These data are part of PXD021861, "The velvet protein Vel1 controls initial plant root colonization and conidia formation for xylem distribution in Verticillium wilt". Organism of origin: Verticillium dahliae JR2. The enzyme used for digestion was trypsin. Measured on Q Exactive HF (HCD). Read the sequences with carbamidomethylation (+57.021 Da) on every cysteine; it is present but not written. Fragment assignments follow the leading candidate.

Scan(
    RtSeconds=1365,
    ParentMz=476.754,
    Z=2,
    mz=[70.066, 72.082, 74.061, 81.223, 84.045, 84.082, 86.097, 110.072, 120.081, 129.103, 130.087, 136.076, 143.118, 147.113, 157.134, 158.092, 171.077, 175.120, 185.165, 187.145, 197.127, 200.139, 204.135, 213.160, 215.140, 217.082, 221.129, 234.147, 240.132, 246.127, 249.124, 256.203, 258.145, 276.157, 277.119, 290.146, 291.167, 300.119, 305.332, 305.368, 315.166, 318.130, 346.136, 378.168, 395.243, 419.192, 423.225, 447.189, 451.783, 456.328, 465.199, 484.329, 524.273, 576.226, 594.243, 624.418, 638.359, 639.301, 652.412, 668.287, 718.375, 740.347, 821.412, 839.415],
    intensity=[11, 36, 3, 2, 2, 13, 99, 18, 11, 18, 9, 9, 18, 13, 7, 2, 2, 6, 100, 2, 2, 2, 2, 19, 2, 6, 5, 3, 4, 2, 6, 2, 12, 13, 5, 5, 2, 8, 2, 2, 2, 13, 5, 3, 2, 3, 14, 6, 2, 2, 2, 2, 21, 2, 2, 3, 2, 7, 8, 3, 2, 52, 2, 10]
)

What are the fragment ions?
147.113: y1+ | 276.157: y2+ | 423.225: y3+ | 524.273: y4+ | 639.301: y5+ | 740.347: y6+ | 839.415: y7+ | 213.160: b2+ | 129.103: y1-H2O+ | 130.087: y1-NH3+ | 258.145: y2-H2O+ | 821.412: y7-H2O+ | 185.165: a2+ | 217.082: internal-TD | 221.129: internal-TF-CO | 249.124: internal-TF | 277.119: internal-FE | 300.119: internal-TDT-H2O | 318.130: internal-TDT | 378.168: internal-TFE | 465.199: internal-TDTF | 72.082: immonium V | 74.061: immonium T | 84.045: immonium E-H2O | 84.082: immonium K-NH3 | 86.097: immonium L/I | 120.081: immonium F

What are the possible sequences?
LVTDTFEK, probability 0.99